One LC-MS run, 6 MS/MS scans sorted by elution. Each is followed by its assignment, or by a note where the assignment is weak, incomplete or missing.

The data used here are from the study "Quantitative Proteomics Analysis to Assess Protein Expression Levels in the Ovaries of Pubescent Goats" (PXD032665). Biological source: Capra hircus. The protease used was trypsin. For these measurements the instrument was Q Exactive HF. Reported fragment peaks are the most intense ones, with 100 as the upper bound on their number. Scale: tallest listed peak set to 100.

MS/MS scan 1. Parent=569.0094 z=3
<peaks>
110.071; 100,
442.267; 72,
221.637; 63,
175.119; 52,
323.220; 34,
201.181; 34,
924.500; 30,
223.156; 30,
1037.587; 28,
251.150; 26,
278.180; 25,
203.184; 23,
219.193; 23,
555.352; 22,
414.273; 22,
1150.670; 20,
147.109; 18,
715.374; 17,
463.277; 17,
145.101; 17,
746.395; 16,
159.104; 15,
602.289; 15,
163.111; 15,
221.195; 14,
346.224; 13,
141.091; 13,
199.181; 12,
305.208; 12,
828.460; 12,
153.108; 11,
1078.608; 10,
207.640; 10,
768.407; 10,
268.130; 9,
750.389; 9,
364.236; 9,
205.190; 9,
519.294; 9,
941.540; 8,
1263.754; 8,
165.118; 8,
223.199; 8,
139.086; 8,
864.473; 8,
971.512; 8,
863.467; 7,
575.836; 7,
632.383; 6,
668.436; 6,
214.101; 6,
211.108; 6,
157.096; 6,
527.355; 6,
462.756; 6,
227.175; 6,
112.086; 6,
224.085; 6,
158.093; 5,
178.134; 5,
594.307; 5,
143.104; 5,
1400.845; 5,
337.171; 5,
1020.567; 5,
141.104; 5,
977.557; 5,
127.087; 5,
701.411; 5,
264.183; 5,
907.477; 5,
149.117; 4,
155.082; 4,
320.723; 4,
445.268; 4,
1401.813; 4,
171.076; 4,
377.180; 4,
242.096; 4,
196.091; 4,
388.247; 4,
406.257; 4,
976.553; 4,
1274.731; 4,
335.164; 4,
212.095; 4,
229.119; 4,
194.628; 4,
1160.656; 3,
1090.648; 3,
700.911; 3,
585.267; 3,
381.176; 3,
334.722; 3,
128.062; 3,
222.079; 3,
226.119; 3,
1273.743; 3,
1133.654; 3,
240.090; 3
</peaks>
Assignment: no confident match

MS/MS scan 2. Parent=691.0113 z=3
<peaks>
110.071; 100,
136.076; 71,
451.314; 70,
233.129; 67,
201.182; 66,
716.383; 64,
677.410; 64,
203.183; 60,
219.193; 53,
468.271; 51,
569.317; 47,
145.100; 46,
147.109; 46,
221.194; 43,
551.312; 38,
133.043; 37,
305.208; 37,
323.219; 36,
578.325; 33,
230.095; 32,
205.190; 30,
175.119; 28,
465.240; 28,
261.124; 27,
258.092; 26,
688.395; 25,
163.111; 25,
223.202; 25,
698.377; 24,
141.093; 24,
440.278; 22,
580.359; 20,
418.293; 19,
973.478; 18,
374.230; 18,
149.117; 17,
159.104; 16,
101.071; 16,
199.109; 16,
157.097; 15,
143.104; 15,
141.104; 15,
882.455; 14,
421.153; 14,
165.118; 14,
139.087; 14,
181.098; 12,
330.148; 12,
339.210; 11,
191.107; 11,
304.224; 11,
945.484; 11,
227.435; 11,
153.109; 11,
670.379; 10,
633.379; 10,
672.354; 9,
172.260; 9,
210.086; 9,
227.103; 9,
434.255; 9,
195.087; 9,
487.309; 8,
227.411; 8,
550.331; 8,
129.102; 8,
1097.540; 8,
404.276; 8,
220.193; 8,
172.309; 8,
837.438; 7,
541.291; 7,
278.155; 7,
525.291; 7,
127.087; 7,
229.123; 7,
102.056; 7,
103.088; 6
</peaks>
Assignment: [iTRAQ8plex]-YTFPC[Carbamidomethyl]PYC[Carbamidomethyl]PEK[iTRAQ8plex] picked at isotope +1 (confidence 99%)
Peak labels: 102.056 E immonium, 133.043 C(cam) immonium, 136.076 Y immonium, 305.208 whole tag, 339.210 y3++, 421.153 C[Carbamidomethyl]PY internal, 440.278 a1, 451.314 y1, 468.271 b1, 551.312 b2-H2O, 569.317 b2, 580.359 y2, 677.410 y3, 688.395 a3, 698.377 b3-H2O, 716.383 b3, 837.438 y4, 973.478 b5, 1097.540 y6

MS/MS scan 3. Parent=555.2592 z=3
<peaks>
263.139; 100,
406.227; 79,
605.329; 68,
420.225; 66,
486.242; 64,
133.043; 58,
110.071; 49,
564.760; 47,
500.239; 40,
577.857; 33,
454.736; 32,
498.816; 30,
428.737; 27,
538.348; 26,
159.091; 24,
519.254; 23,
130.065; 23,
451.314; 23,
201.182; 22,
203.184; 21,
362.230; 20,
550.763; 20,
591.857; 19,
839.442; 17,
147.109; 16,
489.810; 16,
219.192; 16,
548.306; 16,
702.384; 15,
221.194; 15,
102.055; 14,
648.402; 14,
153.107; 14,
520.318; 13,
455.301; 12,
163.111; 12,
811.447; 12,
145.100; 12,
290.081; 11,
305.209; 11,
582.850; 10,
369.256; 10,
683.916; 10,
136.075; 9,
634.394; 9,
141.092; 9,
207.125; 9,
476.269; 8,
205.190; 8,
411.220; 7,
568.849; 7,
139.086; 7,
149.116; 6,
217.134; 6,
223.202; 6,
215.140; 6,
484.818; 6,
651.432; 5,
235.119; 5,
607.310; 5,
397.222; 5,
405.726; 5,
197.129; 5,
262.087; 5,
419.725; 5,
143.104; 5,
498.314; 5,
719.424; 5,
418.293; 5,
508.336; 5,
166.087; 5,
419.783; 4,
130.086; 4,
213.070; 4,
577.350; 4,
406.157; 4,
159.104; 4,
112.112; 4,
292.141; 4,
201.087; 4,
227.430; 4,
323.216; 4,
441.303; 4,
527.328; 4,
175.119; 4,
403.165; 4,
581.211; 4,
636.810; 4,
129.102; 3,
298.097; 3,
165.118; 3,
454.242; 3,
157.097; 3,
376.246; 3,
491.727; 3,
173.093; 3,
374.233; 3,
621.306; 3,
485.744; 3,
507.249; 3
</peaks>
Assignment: [iTRAQ8plex]-GWGPHC[Carbamidomethyl]EIC[Carbamidomethyl]PF (confidence 99%)
Peak labels: 102.055 E immonium, 110.071 H immonium, 133.043 C(cam) immonium, 159.091 W immonium, 166.087 y1, 263.139 y2, 292.141 GPH internal, 305.209 whole tag, 362.230 b1, 403.165 C[Carbamidomethyl]EI internal, 411.220 b5-H2O++, 420.225 b5++, 500.239 b6++, 520.318 a2, 548.306 b2, 564.760 b7++, 605.329 b3, 621.306 b8++, 702.384 b4, 811.447 a5, 839.442 b5

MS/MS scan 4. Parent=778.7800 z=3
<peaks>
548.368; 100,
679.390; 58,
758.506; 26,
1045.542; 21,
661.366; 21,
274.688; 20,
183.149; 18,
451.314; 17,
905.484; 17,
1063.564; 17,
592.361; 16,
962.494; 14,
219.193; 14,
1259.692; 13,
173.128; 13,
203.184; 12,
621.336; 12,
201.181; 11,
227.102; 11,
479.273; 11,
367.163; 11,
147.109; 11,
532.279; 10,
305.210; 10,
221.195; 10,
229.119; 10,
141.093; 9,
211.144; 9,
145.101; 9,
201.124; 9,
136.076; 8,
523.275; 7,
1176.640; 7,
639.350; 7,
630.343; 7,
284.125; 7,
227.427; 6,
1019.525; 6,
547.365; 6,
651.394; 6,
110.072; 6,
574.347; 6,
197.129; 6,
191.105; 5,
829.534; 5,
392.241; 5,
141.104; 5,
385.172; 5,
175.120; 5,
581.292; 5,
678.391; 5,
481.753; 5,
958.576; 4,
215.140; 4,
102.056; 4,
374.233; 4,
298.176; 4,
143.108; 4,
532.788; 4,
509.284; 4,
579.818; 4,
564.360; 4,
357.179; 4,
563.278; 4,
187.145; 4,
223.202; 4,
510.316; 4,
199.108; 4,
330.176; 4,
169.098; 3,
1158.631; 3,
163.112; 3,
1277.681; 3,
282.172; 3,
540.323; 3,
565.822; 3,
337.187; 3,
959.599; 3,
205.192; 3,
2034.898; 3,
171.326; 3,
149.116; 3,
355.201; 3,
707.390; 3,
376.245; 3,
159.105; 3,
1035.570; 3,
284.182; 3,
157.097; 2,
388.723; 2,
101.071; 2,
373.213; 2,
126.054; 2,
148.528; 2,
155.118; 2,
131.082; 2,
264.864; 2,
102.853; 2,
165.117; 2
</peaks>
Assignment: [iTRAQ8plex]-SSLSPEGTLTVEAPLPK[iTRAQ8plex] (confidence 99%)
Peak labels: 102.056 E immonium, 173.128 SL-CO internal, 183.149 PL-CO internal, 187.145 TL-CO internal, 197.129 TL-H2O internal, 199.108 PE-CO internal, 201.124 SL internal, 211.144 PL internal, 215.140 TL internal, 227.102 PE internal, 229.119 VE internal, 274.688 y2++, 298.176 LSP internal, 305.210 whole tag, 385.172 PEGT internal, 392.241 b1, 451.314 y1, 479.273 b2, 548.368 y2, 564.360 a3, 574.347 b3-H2O, 592.361 b3, 651.394 a4, 661.366 b4-H2O, 678.391 y10-NH3++, 679.390 b4, 758.506 y4, 829.534 y5, 905.484 b6, 958.576 y6, 962.494 b7, 1045.542 b8-H2O, 1063.564 b8, 1158.631 b9-H2O, 1176.640 b9, 1259.692 b10-H2O, 1277.681 b10

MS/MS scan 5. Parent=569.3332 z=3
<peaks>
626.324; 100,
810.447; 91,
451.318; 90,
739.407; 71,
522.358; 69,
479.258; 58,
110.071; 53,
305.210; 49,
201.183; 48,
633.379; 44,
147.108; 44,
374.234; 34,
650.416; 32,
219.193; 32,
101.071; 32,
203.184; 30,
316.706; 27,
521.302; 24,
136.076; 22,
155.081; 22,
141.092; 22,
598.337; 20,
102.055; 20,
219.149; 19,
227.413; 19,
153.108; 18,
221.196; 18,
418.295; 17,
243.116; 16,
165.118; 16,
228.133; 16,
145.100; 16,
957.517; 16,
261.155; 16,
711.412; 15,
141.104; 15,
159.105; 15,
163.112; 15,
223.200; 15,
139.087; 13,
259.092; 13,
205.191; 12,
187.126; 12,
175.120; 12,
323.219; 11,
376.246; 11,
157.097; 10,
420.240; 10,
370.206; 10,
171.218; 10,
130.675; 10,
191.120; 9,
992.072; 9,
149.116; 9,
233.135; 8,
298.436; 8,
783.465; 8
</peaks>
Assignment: [iTRAQ8plex]-C[Propionamide]FLAFVQAK[iTRAQ8plex] (confidence 90%)
Peak labels: 101.071 Q immonium, 228.133 VQ internal, 305.210 whole tag, 451.318 y1, 479.258 b1, 522.358 y2, 598.337 a2, 626.324 b2, 633.379 y3-NH3, 650.416 y3, 711.412 a3, 739.407 b3, 810.447 b4, 957.517 b5

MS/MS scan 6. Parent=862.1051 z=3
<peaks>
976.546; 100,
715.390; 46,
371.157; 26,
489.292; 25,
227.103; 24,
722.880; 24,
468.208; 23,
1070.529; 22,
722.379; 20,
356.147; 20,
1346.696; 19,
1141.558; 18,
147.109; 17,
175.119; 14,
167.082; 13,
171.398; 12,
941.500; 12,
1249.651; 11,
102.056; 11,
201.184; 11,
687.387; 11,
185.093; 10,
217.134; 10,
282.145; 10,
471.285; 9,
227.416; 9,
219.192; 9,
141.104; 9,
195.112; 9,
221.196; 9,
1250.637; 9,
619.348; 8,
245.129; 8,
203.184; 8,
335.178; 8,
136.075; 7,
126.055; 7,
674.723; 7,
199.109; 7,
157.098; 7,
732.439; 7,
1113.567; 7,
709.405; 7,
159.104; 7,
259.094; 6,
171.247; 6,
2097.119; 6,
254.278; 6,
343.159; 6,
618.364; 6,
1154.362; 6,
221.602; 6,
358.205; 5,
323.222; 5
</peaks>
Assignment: [iTRAQ8plex]-PSPEPEEAPPSADPFLETLTR (confidence 99%)
Peak labels: 102.056 E immonium, 157.098 SP-CO internal, 167.082 SP-H2O internal, 175.119 y1, 185.093 SP internal, 195.112 PP internal, 199.109 PE-CO internal, 217.134 PF-CO internal, 227.103 PE internal, 245.129 PF internal, 259.094 EE internal, 282.145 PPS internal, 356.147 EPE internal, 358.205 y6-NH3++, 371.157 PSAD internal, 468.208 PPSAD internal, 471.285 b2-H2O, 489.292 b2, 619.348 y5, 715.390 b4, 722.379 y13++, 722.880 y13++ iso1, 732.439 y6, 941.500 b6, 976.546 y8, 1070.529 b7, 1113.567 a8, 1141.558 b8, 1249.651 y11, 1346.696 y12